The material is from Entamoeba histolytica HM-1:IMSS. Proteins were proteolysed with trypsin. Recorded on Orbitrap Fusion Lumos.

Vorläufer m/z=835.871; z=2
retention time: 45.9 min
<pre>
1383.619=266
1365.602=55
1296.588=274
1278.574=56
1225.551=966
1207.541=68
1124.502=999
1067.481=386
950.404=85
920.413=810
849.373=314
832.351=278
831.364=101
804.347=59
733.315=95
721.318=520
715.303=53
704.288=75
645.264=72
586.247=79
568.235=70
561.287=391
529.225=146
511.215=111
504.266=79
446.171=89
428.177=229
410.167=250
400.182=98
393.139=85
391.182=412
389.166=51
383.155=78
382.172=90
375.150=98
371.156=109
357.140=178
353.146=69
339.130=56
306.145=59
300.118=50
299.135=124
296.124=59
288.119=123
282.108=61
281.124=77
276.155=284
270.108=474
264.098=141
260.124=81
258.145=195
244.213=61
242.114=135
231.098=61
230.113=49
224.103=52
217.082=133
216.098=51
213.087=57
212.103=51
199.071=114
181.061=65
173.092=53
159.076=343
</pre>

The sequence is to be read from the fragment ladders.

The precursor at m/z 835.871 with charge 2+ has a neutral mass of 1669.727 Da.

Start at 19.018 (water plus a proton) and follow the y series from the C-terminus:
y2 276.155: +257.137 = a gap, perhaps E + K, or R + T
y3 391.182: +115.027 = D
y4 504.266: +113.084 = L/I
y5 561.287: +57.021 = G
y6 721.318: +160.031 = C(+57.02)
y7 849.373: +128.055 = Q
y8 920.413: +71.040 = A
y9 1067.481: +147.068 = F
y10 1124.502: +57.021 = G
y11 1225.551: +101.049 = T
y12 1296.588: +71.037 = A
y13 1383.619: +87.031 = S
Step from the final y ion to the whole peptide (MH+): 287.12 = a gap, perhaps T + W

Reading from the N-terminal end, the b series starts at a proton (1.007):
b2 159.076: +158.069 = a gap, perhaps A + S, or G + T
b3 288.119: +129.043 = E
b4 375.150: +87.031 = S

Result: [158.069 Da]ESATGFAQC[Carbamidomethyl]GLD[257.137 Da], incomplete where a mass is shown. L stands for leucine or isoleucine, which have the same mass.

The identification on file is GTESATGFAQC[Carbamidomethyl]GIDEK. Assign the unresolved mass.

GT weighs 158.069, for the gap of 158.069.
EK weighs 257.138, for the gap of 257.137.
Whole peptide: calculated 1669.725 Da, measured 1669.727.

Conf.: near certain
Assigned peaks: {"b2": 159.08, "internal AT": 173.09, "internal ES-H2O": 199.07, "internal ATG-H2O": 212.10, "internal TE-H2O": 213.09, "internal ES": 217.08, "internal ATG": 230.11, "internal TE": 231.10, "y2-H2O": 258.15, "a3": 260.12, "b3-H2O": 270.11, "y2": 276.16, "b3": 288.12, "internal TGF": 306.15, "b4-H2O": 357.14, "b4": 375.15, "internal TESA": 389.17, "y3": 391.18, "b5-H2O": 428.18, "internal C[Carbamidomethyl]GID": 446.17, "y4": 504.27, "b6-H2O": 529.23, "y5": 561.29, "b7-H2O": 586.25, "y6-NH3": 704.29, "y6": 721.32, "b8-H2O": 733.32, "b9-H2O": 804.35, "y7-H2O": 831.36, "y7-NH3": 832.35, "y7": 849.37, "y8": 920.41, "y9": 1067.48, "y10": 1124.50, "y11-H2O": 1207.54, "y11": 1225.55, "y12-H2O": 1278.57, "y12": 1296.59, "y13-H2O": 1365.60, "y13": 1383.62}